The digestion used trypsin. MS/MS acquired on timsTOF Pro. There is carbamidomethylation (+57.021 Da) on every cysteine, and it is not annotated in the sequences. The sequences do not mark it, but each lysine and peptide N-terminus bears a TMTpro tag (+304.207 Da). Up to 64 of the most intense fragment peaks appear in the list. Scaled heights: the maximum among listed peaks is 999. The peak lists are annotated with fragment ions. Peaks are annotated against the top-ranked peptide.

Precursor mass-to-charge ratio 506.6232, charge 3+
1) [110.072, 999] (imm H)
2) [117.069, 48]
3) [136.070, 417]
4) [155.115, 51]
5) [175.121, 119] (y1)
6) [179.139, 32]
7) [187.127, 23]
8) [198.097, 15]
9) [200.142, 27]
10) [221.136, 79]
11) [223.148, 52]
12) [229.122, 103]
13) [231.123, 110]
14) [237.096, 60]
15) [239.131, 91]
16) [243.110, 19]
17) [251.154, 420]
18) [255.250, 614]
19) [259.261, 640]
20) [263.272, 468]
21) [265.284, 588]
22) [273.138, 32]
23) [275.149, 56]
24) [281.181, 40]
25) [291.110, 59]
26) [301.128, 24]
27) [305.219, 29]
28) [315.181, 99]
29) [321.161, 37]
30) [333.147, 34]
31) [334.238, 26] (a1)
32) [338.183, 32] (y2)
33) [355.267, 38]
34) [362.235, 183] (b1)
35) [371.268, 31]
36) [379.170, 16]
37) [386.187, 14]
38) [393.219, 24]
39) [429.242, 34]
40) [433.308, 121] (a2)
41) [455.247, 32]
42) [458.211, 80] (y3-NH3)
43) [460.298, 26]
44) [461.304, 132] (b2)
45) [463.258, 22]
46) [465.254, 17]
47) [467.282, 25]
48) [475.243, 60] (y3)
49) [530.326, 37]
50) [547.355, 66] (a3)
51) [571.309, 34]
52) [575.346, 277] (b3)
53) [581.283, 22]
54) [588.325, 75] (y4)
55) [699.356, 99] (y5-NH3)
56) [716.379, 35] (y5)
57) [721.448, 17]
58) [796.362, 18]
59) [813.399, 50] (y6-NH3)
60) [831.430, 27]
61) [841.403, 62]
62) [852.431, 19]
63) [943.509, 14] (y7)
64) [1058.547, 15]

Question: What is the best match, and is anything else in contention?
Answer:
1) GVNINQLHYR, 99%

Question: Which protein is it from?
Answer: Inositol polyphosphate 5-phosphatase OCRL (H671_xg20533, A0A061HXJ6), residues 491 to 500; number of other genes with the same peptide: 1.

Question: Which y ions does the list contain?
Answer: y1, y2, y3, y4, y5 and y7.

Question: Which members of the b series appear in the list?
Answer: b1, b2 and b3.

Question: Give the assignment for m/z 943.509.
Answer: m/z 943.509 is due to y7, that is, the last 7 residues (INQLHYR), charge 1+.